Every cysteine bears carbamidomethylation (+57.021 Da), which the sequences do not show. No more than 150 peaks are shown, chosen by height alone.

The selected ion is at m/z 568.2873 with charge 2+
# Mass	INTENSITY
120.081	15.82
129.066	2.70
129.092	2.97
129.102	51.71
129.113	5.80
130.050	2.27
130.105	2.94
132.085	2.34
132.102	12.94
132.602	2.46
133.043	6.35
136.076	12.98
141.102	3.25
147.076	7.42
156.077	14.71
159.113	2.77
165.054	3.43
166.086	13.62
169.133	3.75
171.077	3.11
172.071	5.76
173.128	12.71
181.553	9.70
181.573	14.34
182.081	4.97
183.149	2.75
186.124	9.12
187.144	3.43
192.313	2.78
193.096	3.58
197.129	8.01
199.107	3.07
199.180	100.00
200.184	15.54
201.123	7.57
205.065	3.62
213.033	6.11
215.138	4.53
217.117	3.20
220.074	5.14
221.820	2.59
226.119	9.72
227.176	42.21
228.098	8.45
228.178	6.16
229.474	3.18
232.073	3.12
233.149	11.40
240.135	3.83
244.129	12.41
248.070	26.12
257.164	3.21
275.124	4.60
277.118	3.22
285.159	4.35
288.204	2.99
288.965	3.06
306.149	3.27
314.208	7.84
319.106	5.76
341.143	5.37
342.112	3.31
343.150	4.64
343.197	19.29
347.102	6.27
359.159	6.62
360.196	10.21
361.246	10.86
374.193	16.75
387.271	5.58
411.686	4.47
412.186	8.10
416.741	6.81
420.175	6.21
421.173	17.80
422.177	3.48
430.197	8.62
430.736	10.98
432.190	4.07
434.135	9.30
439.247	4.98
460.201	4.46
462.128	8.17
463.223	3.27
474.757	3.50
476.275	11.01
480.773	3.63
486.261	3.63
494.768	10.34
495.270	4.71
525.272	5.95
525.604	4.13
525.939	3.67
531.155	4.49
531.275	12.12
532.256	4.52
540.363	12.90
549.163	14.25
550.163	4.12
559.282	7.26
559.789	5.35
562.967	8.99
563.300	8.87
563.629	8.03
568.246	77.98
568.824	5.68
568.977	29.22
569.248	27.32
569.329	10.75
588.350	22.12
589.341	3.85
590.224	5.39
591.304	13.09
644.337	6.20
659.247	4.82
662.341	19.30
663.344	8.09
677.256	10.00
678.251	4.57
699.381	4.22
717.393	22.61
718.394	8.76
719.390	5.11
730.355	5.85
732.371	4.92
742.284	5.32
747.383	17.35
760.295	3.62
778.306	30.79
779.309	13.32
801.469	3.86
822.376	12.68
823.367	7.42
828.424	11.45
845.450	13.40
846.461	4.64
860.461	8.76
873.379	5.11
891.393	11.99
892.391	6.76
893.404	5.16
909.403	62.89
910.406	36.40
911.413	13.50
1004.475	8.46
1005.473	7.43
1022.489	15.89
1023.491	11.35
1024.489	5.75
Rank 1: ILSCADDKTL - 99%
Calculated mass: 1134.5591 Da; Error: +0.9 ppm; Organism: Homo sapiens; Precursor neutral mass: 1134.560 Da
Ions assigned:
y1	132.102
y2	233.149
y3	361.246
y4	476.275
y5	591.304
y6	662.341
y7	822.376
y7++	411.686
y8	909.403
y9	1022.489
b2	227.176
b3	314.208
b9	1004.475
y2-H2O	215.138
y6-H2O	644.337
y8-H2O	891.393
a2	199.180
parent-H2O++	559.282
int SCA	319.106
int CAD	347.102
int DDK	359.159
int ADDK	430.197
int LSCA	432.190
int SCAD	434.135
int CADD	462.128
C(cam) immonium	133.043
a2 isotope	200.184
b2 isotope	228.178
parent-H2O++ isotope	559.789
y6 isotope	663.344
y8-H2O isotope	892.391
y8 isotope	910.406
y8 2nd isotope	911.413
b9 isotope	1005.473
y9 isotope	1023.491
y9 2nd isotope	1024.489

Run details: The sample comes from Homo sapiens. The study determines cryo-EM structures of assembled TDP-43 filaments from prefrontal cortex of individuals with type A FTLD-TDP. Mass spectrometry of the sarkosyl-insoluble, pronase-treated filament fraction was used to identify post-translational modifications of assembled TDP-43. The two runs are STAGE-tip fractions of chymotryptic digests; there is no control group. Digestion: chymotrypsin. Run on Orbitrap Eclipse, fragmented with HCD.